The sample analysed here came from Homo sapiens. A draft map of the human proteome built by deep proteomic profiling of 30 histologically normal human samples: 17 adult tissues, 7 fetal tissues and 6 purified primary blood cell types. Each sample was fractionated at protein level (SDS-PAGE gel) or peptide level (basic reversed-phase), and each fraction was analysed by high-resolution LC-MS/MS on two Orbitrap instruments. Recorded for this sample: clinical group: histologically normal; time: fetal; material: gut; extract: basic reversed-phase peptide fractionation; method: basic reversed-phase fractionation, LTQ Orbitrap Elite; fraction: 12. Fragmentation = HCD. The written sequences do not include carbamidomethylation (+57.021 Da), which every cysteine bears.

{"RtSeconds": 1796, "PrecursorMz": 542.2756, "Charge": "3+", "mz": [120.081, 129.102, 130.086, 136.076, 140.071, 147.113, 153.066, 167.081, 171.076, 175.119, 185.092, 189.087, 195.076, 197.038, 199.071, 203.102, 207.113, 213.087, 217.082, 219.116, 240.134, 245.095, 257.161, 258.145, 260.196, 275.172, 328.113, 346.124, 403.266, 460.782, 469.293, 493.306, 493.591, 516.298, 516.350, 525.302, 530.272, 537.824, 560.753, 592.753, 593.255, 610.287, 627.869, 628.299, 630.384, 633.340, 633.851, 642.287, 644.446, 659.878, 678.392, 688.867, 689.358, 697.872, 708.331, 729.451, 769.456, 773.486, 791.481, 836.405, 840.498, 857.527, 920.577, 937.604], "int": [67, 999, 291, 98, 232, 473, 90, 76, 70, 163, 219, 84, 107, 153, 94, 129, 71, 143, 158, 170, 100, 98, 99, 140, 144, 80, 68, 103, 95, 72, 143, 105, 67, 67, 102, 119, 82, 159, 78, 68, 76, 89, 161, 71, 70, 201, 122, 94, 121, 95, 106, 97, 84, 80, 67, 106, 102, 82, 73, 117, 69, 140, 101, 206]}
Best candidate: ETESEEFEKLKQK (prob. 99%)
Modified residues: none
Molecular formula: C70H113N17O27
Calculated monoisotopic mass: 1623.7992 Da
Explained intensity: 41%
Protein match: Caldesmon (CALD1, Q05682)
Measured neutral mass: 1623.805 Da
Stretches of unproven order: E1-E3, S4-E5
Ions assigned: 147.113: y1, 275.172: y2, 403.266: y3, 516.350: y4, 644.446: y5, 773.486: y6, 460.782: y7²⁺, 525.302: y8²⁺, 633.340: y10²⁺, 129.102: y1-H2O, 130.086: y1-NH3, 257.161: y2-H2O, 258.145: y2-NH3, 516.298: y8-H2O²⁺, 213.087: b2-H2O, 203.102: a2, 328.113: int. ESE-H2O, 346.124: int. ESE, 120.081: imm(F)